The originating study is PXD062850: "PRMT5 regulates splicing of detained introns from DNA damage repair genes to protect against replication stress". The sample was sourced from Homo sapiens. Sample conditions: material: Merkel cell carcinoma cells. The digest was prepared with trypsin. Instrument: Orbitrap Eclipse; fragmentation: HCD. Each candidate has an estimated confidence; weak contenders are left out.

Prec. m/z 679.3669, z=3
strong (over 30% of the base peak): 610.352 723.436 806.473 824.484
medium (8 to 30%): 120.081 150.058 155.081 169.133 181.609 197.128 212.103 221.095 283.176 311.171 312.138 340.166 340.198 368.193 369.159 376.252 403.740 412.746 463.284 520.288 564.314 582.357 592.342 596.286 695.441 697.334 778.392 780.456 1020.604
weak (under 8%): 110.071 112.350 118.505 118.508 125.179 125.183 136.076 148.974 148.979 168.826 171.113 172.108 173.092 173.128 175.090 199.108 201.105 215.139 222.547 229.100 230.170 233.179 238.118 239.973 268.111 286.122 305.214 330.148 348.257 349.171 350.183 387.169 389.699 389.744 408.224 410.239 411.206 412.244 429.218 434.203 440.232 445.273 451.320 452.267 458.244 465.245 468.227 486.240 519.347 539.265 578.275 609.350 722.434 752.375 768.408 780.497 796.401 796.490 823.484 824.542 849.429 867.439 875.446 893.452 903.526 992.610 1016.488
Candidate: (+304.21)-ASFITPVPGGVGPMTVAM (strong, 90%)
Mods: a TMTpro tag on the N-terminus
Theoretical neutral mass: 2035.0807 Da
Share of listed intensity explained: 64%
Backbone bonds with an ion: 8 of 17
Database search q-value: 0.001
Protein match: C-1-tetrahydrofolate synthase, cytoplasmic (MTHFD1, P11586)
Location: 265-282
Termini: one end was not made by the enzyme
Fragment assignments:
mz,ion
150.058,y1
221.095,y2
1016.488,y11
376.252,b1
463.284,b2
610.352,b3
723.436,b4
824.484,b5
1020.604,b7
445.273,b2-18
592.342,b3-18
806.473,b5-18
903.526,b6-18
348.257,a1
582.357,a3
695.441,a4
796.490,a5
992.610,a7
155.081,internal PG
169.133,internal PV-28
171.113,internal VA
197.128,internal PV
199.108,internal TP
201.105,internal PM-28
212.103,internal PGG
215.139,internal IT
229.100,internal PM
286.122,internal GPM
311.171,internal VPGG
312.138,internal PMT-18
330.148,internal PMT
368.193,internal PGGVG
387.169,internal GPMT
408.224,internal PVPGG
429.218,internal PMTV
465.245,internal PGGVGP
120.081,F immonium
305.214,intact tag